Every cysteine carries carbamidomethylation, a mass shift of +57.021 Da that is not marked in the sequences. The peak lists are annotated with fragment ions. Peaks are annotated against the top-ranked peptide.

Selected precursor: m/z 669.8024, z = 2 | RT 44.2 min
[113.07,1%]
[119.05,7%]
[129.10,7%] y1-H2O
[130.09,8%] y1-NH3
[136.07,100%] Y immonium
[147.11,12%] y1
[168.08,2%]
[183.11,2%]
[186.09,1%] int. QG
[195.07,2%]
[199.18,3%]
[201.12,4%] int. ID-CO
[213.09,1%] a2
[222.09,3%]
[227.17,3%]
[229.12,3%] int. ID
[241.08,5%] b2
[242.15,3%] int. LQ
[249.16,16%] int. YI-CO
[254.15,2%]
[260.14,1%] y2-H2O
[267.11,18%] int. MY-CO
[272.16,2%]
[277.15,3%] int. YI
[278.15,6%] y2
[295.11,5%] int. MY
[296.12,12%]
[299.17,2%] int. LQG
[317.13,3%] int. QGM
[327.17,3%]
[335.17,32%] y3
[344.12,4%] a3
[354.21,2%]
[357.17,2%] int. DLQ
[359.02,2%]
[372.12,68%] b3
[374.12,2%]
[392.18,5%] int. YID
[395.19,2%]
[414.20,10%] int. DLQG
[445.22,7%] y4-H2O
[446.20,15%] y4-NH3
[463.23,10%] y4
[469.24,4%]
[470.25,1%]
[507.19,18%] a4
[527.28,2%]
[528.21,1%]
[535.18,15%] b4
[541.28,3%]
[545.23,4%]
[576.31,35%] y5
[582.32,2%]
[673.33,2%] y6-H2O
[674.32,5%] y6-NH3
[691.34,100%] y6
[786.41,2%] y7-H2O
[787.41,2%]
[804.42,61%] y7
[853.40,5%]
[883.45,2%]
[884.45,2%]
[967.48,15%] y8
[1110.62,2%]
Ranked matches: {"(-17.03)-QEMYIDLQGMK": "99%"}
Modifications: cyclisation to pyroglutamate on the N-terminus
Neutral mass: 1337.590 Da
Residues the ladder does not order: Q1-E2

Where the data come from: Taxonomy: Homo sapiens. Enzyme: trypsin. The fragments were produced by HCD.